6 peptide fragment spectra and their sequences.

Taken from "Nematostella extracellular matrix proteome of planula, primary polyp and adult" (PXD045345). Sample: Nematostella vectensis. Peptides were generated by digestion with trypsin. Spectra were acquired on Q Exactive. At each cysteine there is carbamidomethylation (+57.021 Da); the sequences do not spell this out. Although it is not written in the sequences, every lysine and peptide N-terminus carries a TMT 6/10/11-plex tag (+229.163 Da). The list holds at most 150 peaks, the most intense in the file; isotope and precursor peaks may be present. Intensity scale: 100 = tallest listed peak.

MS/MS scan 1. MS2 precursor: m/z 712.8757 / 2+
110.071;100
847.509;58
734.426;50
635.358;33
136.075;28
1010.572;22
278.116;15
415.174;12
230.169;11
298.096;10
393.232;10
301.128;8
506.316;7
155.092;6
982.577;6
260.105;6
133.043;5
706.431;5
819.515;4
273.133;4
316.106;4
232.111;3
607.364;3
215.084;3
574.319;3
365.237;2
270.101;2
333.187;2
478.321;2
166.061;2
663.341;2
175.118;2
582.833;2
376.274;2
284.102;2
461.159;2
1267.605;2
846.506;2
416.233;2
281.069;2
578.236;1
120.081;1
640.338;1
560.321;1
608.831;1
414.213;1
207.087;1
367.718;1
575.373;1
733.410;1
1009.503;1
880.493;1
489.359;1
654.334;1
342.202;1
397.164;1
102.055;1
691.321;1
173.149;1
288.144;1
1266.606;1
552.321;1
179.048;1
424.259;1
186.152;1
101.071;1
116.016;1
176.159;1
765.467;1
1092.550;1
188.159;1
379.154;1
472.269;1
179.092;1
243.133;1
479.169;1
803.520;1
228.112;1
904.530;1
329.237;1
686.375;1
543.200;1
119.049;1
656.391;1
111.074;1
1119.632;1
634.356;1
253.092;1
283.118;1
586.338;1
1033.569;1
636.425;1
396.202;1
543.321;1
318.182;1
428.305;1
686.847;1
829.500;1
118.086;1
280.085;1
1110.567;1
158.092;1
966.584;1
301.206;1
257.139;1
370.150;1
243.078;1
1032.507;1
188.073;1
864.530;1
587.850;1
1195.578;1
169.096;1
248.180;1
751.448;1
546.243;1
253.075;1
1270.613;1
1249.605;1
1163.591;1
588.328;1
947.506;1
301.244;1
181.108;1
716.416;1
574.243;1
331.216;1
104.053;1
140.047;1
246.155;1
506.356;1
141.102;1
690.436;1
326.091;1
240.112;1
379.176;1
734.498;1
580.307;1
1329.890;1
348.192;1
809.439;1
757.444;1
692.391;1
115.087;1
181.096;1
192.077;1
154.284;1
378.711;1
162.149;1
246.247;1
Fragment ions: y1 = 118.086 | y2 = 278.116 | y3 = 415.174 | y4 = 578.236 | y5 = 691.321 | y8 = 1032.507 | b1 = 393.232 | b2 = 506.316 | b3 = 635.358 | b4 = 734.426 | b5 = 847.509 | b6 = 1010.572 | b7^2+ = 574.319 | b8^2+ = 654.334 | y2-H2O = 260.105 | y3-H2O = 397.164 | b4-H2O = 716.416 | b5-H2O = 829.500 | a1 = 365.237 | a2 = 478.321 | a3 = 607.364 | a4 = 706.431 | a5 = 819.515 | a6 = 982.577 | int. IE = 243.133 | int. HC-CO = 270.101 | int. YH-CO = 273.133 | int. HC = 298.096 | int. YH = 301.128 | int. IEV = 342.202 | int. LYH = 414.213 | int. YHC = 461.159 | int. LYHC = 574.243 | E immonium = 102.055 | H immonium = 110.071 | C(cam) immonium = 133.043 | Y immonium = 136.075 | tag ion = 230.169 | H immonium isotope = 111.074
Likeliest peptide: YIEVLYHCV
How sure: 0.99
Also possible: none found

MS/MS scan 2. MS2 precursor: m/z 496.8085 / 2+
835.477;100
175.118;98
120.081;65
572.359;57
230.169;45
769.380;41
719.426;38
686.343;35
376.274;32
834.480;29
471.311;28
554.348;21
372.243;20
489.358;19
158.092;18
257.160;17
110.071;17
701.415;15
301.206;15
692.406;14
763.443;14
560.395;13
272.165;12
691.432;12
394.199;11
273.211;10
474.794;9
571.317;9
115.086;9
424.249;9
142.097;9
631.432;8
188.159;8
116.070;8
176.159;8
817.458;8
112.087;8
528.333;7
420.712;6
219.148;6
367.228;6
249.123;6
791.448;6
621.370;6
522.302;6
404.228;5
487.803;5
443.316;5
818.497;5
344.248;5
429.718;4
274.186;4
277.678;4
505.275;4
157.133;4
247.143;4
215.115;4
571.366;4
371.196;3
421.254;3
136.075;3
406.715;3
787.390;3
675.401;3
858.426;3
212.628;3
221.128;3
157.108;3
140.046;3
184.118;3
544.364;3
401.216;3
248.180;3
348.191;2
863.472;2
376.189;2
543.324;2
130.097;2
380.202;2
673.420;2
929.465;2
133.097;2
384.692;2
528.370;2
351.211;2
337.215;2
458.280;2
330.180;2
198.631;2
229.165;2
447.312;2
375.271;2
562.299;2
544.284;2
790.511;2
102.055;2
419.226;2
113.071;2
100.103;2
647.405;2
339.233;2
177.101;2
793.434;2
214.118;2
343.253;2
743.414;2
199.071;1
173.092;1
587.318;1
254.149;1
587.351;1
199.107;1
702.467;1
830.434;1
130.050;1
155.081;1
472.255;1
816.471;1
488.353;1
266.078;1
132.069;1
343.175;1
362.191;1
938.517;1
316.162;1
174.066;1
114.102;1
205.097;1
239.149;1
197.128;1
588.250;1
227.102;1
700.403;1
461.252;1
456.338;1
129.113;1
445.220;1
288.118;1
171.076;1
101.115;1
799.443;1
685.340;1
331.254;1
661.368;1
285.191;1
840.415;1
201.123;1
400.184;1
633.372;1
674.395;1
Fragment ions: y1 = 175.118 | y2 = 274.186 | y3 = 421.254 | y4 = 522.302 | y5 = 621.370 | y6 = 692.406 | b1 = 301.206 | b2 = 372.243 | b3 = 471.311 | b4 = 572.359 | b5 = 719.426 | b6 = 818.497 | y1-H2O = 157.108 | y1-NH3 = 158.092 | y2-NH3 = 257.160 | y3-NH3 = 404.228 | y4-NH3 = 505.275 | y6-H2O = 674.395 | b4-H2O = 554.348 | b5-H2O = 701.415 | a1 = 273.211 | a2 = 344.248 | a3 = 443.316 | a4 = 544.364 | a5 = 691.432 | parent-H2O^2+ = 487.803 | int. VT = 201.123 | int. FV-CO = 219.148 | int. TF-CO = 221.128 | int. FV = 247.143 | int. TF = 249.123 | int. VTF-H2O = 330.180 | int. VTF = 348.191 | int. AVTF = 419.226 | R-NH3 immonium = 112.087 | F immonium = 120.081 | R immonium = 129.113 | tag ion = 230.169
Likeliest peptide: AAVTFVR
How sure: 0.99
Also possible: none found

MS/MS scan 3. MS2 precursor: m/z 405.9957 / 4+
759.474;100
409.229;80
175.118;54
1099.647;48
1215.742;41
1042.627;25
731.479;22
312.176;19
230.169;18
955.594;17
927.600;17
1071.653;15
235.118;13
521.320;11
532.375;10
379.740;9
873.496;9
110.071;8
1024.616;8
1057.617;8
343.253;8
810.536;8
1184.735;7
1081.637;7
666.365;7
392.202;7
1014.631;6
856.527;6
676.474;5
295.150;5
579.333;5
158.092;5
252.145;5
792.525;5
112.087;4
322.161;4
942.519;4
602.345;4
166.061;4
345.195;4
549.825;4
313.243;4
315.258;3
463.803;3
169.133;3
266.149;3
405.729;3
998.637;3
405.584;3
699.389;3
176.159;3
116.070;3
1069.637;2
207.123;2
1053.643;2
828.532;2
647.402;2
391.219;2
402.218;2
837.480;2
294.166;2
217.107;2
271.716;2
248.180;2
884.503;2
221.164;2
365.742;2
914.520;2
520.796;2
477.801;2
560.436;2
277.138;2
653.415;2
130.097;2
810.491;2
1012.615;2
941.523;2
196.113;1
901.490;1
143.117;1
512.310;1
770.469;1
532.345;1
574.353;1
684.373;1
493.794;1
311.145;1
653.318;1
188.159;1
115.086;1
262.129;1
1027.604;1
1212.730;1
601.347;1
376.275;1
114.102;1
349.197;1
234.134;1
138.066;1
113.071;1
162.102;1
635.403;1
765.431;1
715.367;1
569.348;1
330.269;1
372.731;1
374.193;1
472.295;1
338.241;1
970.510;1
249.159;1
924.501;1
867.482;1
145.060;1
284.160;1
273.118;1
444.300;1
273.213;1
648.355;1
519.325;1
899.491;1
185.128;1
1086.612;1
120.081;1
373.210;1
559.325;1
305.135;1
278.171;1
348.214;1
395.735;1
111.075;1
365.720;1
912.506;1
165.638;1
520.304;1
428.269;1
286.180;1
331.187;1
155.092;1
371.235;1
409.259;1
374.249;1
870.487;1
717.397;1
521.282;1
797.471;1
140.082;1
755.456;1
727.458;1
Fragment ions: y1 = 175.118 | y2 = 312.176 | y3 = 409.229 | y5 = 579.333 | y6 = 666.365 | y7 = 765.431 | b1 = 345.195 | b2 = 402.218 | b3 = 759.474 | b4 = 856.527 | b5 = 955.594 | b6 = 1042.627 | b7 = 1099.647 | b8 = 1212.730 | y1-NH3 = 158.092 | y2-H2O = 294.166 | y2-NH3 = 295.150 | y3-H2O = 391.219 | y3-NH3 = 392.202 | y6-H2O = 648.355 | b3-H2O^2+ = 371.235 | b6-H2O = 1024.616 | b7-H2O = 1081.637 | a3 = 731.479 | a4 = 828.532 | a5 = 927.600 | a6 = 1014.631 | a7 = 1071.653 | a8 = 1184.735 | int. SG = 145.060 | int. PH-CO = 207.123 | int. PH = 235.118 | int. PVS-H2O = 266.149 | int. PVS = 284.160 | H immonium = 110.071 | R-NH3 immonium = 112.087 | tag ion = 230.169 | H immonium isotope = 111.075
Likeliest peptide: DGKPVSGLPHR
How sure: 0.99
Also possible: none found

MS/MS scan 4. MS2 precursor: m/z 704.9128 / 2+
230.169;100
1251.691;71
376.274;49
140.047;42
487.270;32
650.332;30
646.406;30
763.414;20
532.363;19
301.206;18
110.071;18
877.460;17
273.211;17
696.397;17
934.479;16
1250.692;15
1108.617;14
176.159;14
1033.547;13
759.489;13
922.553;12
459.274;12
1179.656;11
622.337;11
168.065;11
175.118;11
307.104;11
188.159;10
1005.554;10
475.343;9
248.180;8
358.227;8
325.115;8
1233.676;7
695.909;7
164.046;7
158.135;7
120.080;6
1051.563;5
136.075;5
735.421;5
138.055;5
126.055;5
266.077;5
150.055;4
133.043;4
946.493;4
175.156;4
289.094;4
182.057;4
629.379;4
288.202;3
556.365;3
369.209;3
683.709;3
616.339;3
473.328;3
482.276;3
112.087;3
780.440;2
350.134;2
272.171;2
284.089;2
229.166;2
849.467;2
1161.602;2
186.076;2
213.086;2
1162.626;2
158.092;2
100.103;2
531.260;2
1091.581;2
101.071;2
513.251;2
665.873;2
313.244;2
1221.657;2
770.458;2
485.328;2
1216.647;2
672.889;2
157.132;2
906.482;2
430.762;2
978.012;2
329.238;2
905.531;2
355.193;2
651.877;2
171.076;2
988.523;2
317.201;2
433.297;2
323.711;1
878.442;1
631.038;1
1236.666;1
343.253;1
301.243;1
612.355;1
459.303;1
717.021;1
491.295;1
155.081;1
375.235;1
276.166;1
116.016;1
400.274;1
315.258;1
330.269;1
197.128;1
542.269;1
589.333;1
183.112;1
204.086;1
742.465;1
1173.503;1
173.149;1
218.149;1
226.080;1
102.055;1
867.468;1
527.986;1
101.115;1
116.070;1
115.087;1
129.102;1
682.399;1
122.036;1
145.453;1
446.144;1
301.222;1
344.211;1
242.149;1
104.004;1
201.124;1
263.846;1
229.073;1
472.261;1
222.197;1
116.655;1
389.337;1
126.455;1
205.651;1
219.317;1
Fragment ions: y1 = 376.274 | y2 = 475.343 | y3 = 532.363 | y4 = 646.406 | y5 = 759.489 | y6 = 922.553 | y8 = 1108.617 | b1 = 301.206 | b2 = 358.227 | b3 = 487.270 | b4 = 650.332 | b5 = 763.414 | b6 = 877.460 | b7 = 934.479 | b8 = 1033.547 | y4-NH3 = 629.379 | y5-NH3 = 742.465 | y6-NH3 = 905.531 | y8-NH3 = 1091.581 | a1 = 273.211 | a3 = 459.274 | a4 = 622.337 | a5 = 735.421 | a6 = 849.467 | a7 = 906.482 | a8 = 1005.554 | parent-H2O^2+ = 695.909 | parent-NH3^2+ = 696.397 | int. GEY = 350.134 | E immonium = 102.055 | Y immonium = 136.075 | tag ion = 230.169
Likeliest peptide: AGEYINGVK
How sure: 0.99
Also possible: none found

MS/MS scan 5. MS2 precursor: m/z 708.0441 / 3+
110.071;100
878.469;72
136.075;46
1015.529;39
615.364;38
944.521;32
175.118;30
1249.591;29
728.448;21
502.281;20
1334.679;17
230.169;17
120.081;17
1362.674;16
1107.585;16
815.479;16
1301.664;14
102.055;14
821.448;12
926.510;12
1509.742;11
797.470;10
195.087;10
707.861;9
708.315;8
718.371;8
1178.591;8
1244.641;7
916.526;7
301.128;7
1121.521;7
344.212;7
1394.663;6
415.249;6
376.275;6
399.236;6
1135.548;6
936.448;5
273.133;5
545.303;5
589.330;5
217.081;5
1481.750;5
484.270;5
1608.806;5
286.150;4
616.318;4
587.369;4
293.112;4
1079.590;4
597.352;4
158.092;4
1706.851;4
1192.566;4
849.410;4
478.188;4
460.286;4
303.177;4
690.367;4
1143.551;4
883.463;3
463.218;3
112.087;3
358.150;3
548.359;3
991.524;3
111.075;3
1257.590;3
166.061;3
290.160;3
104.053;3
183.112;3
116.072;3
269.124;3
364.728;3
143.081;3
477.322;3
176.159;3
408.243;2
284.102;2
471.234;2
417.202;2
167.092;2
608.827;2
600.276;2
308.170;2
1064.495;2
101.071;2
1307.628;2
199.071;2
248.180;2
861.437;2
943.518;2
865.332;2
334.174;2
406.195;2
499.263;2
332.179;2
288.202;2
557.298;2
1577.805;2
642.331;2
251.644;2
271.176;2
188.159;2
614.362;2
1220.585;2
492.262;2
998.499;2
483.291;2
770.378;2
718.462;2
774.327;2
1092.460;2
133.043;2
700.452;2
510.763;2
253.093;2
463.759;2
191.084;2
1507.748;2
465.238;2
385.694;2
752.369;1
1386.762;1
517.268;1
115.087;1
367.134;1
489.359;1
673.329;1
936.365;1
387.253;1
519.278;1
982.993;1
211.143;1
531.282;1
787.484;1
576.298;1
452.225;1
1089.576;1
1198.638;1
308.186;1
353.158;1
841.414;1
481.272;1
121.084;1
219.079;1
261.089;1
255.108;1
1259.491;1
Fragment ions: y1 = 175.118 | y2 = 303.177 | y4 = 545.303 | y6 = 821.448 | y7 = 878.469 | y8 = 1015.529 | y9 = 1178.591 | y10 = 1307.628 | y11 = 1394.663 | y12 = 1507.748 | b1 = 344.212 | b2 = 415.249 | b3 = 502.281 | b4 = 615.364 | b5 = 728.448 | b6 = 815.479 | b7 = 944.521 | b8 = 1107.585 | b9 = 1244.641 | b10 = 1301.664 | b12 = 1577.805 | b13 = 1706.851 | y1-NH3 = 158.092 | y2-NH3 = 286.150 | y3-NH3 = 399.236 | y7-NH3 = 861.437 | y8-NH3 = 998.499 | y8-H2O^2+ = 499.263 | b3-H2O = 484.270 | b4-H2O = 597.352 | b6-H2O = 797.470 | b7-H2O = 926.510 | b8-H2O = 1089.576 | b10-H2O^2+ = 642.331 | a2 = 387.253 | a4 = 587.369 | a5 = 700.452 | a6 = 787.484 | a7 = 916.526 | a8 = 1079.590 | int. HG-CO = 167.092 | int. HG = 195.087 | int. SE-H2O = 199.071 | int. SE = 217.081 | int. YH-CO = 273.133 | int. EY = 293.112 | int. YH = 301.128 | int. HGL = 308.170 | int. GLY = 334.174 | int. YHG = 358.150 | int. LYE = 406.195 | int. GLYE = 463.218 | int. YHGL = 471.234 | int. LYEL = 519.278 | Q immonium = 101.071 | E immonium = 102.055 | H immonium = 110.071 | R-NH3 immonium = 112.087 | Y immonium = 136.075 | tag ion = 230.169 | H immonium isotope = 111.075
Likeliest peptide: NASLLSEYHGLYELQR
How sure: 0.99
Also possible: none found

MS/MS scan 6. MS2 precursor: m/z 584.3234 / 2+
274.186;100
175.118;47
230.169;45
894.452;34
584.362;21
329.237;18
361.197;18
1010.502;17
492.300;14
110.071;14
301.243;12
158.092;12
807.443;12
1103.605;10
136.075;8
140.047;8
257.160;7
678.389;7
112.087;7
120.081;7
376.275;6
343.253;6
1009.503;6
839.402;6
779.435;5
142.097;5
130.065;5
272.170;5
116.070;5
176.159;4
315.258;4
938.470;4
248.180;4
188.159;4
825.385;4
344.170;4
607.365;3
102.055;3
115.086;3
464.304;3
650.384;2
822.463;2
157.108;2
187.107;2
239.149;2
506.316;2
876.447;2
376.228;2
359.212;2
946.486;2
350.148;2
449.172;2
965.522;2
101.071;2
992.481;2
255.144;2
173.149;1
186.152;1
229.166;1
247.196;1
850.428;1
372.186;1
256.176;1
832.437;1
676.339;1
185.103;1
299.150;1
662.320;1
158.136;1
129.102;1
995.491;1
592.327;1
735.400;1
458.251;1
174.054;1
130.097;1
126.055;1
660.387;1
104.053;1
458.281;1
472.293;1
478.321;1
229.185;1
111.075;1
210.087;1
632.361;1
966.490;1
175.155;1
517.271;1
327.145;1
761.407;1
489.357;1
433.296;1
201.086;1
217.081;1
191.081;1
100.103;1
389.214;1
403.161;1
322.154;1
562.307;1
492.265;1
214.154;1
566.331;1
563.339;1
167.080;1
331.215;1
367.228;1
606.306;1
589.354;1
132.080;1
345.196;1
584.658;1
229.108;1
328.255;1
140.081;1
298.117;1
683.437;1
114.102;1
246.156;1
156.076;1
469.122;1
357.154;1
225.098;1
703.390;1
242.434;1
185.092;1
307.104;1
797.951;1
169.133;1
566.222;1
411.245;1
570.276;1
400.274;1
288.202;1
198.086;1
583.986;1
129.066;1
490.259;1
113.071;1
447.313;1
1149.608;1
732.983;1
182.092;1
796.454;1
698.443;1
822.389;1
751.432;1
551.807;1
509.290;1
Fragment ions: y1 = 175.118 | y2 = 274.186 | y3 = 389.214 | y4 = 490.259 | y5 = 676.339 | y6 = 839.402 | b1 = 329.237 | b2 = 492.300 | b5 = 894.452 | y1-H2O = 157.108 | y1-NH3 = 158.092 | y2-H2O = 256.176 | y2-NH3 = 257.160 | y3-NH3 = 372.186 | b5-H2O = 876.447 | a1 = 301.243 | a2 = 464.304 | a3 = 650.384 | int. TD = 217.081 | int. YW-CO = 322.154 | int. YW = 350.148 | int. WTD = 403.161 | int. YWTD = 566.222 | R-NH3 immonium = 112.087 | Y immonium = 136.075 | tag ion = 230.169
Likeliest peptide: VYWTDVR
How sure: 0.99
Also possible: none found